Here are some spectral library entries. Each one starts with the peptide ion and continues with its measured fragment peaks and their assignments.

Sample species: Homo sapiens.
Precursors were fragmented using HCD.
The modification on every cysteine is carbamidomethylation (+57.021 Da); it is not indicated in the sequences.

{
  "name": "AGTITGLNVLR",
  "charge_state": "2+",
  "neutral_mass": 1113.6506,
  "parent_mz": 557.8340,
  "Mz": [110.070, 120.080, 129.101, 130.085, 136.075, 143.117, 147.112, 158.092, 169.134, 175.119, 184.108, 185.092, 187.144, 197.128, 202.118, 212.103, 215.139, 226.155, 230.113, 244.165, 254.150, 271.176, 288.203, 297.192, 312.174, 313.151, 325.187, 386.203, 387.271, 403.230, 457.278, 458.280, 484.798, 501.314, 539.338, 614.399, 671.420, 728.442, 772.467, 885.551],
  "intensity": [5, 11, 12, 6, 6, 4, 7, 3, 7, 18, 6, 3, 12, 5, 3, 12, 6, 4, 14, 3, 4, 4, 11, 19, 3, 3, 3, 4, 3, 3, 3, 8, 3, 9, 4, 6, 52, 4, 100, 13],
  "annotation": ["", "", "", "", "", "", "", "y1-NH3", "", "y1", "", "", "int(TI-CO)", "int(TI-H2O)", "a3", "b3-H2O", "int(TI)", "", "b3", "", "", "y2-NH3", "y2", "", "", "", "b4-H2O", "int(TGLN)", "y3", "", "", "", "y9-H2O++", "y4", "", "y5", "y6", "", "y7", "y8"]
}
ID confidence: 99%

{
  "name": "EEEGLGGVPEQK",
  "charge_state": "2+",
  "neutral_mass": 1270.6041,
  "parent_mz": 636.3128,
  "Mz": [102.056, 187.072, 195.077, 213.087, 227.103, 231.098, 241.082, 258.145, 259.093, 275.172, 279.197, 355.162, 370.125, 396.188, 409.136, 427.147, 445.158, 467.263, 494.226, 501.268, 504.286, 505.293, 512.236, 522.221, 530.247, 540.231, 597.252, 600.337, 654.275, 657.358, 661.383, 714.379, 717.398, 718.404, 827.463, 831.490, 884.486, 888.509, 1013.530, 1017.552],
  "intensity": [17, 25, 9, 14, 6, 25, 53, 8, 25, 11, 5, 15, 12, 6, 11, 39, 5, 5, 5, 100, 11, 45, 7, 5, 8, 8, 8, 6, 9, 15, 8, 85, 10, 43, 10, 5, 20, 12, 11, 8],
  "annotation": ["a1", "int(EG)", "", "", "int(PE)", "a2", "b2-H2O", "y2-NH3", "b2", "y2", "", "int(PEQ)", "b3-H2O", "", "", "b4-H2O", "b4", "", "", "y4", "", "", "", "", "", "b5-H2O", "b6-H2O", "y5", "b7-H2O", "y6", "", "y7", "", "", "y8", "", "y9", "", "y10", ""]
}
ID confidence: 99%

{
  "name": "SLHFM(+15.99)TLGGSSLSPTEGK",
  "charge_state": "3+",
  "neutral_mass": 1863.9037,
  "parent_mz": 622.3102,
  "Mz": [110.072, 120.081, 136.076, 173.129, 174.067, 187.144, 201.124, 204.135, 338.183, 358.165, 400.711, 409.716, 447.257, 485.252, 531.279, 535.303, 549.756, 558.761, 618.311, 626.324, 632.287, 705.335, 715.325, 731.395, 733.335, 735.418, 792.365, 818.427, 822.450, 828.407, 846.418, 903.441, 905.457, 960.462, 1019.501, 1023.527, 1029.482, 1098.506, 1116.516, 1134.520],
  "intensity": [22, 18, 13, 34, 17, 19, 28, 15, 23, 15, 29, 24, 35, 16, 75, 49, 21, 14, 100, 16, 29, 18, 31, 36, 64, 22, 26, 35, 16, 24, 28, 17, 14, 30, 39, 28, 15, 16, 37, 13],
  "annotation": ["immonium H", "immonium F", "", "a2", "", "", "b2", "y2", "b3", "b6-H2O++", "y8-H2O++", "y8++", "", "b4", "y5", "", "", "b11-H2O++", "y6", "", "b5", "", "b6-H2O", "y7", "b6", "", "", "y8", "", "b7-H2O", "b7", "b8", "y9", "b9", "y11", "", "b10-H2O", "", "b11-H2O", "b11"]
}
ID confidence: 99%

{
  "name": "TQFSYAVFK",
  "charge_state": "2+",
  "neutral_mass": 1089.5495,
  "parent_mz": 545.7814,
  "Mz": [119.081, 120.080, 129.102, 130.086, 136.075, 147.112, 178.049, 195.076, 202.118, 212.102, 213.086, 230.112, 235.106, 251.101, 276.169, 294.180, 322.138, 334.175, 377.180, 380.158, 393.250, 398.169, 403.195, 421.206, 441.211, 451.193, 464.285, 469.206, 486.251, 506.740, 509.200, 523.246, 540.279, 550.264, 568.274, 580.238, 627.349, 714.378, 861.446, 972.478],
  "intensity": [56, 11, 9, 5, 9, 12, 6, 34, 6, 9, 4, 66, 6, 4, 5, 40, 14, 4, 4, 8, 16, 9, 5, 9, 5, 3, 15, 21, 12, 13, 4, 4, 7, 6, 11, 6, 13, 38, 100, 15],
  "annotation": ["", "immonium F", "y1-H2O", "y1-NH3", "immonium Y", "y1", "", "", "a2", "b2-H2O", "b2-NH3", "b2", "int(FS)", "int(SY)", "y2-H2O", "y2", "int(SYA)", "int(YAV)", "b3", "int(FSY-H2O)", "y3", "int(FSY)", "", "int(SYAV)", "", "", "y4", "int(FSYA)", "y8-H2O++", "", "", "", "", "", "", "", "y5", "y6", "y7", "y8-NH3"]
}
ID confidence: 99%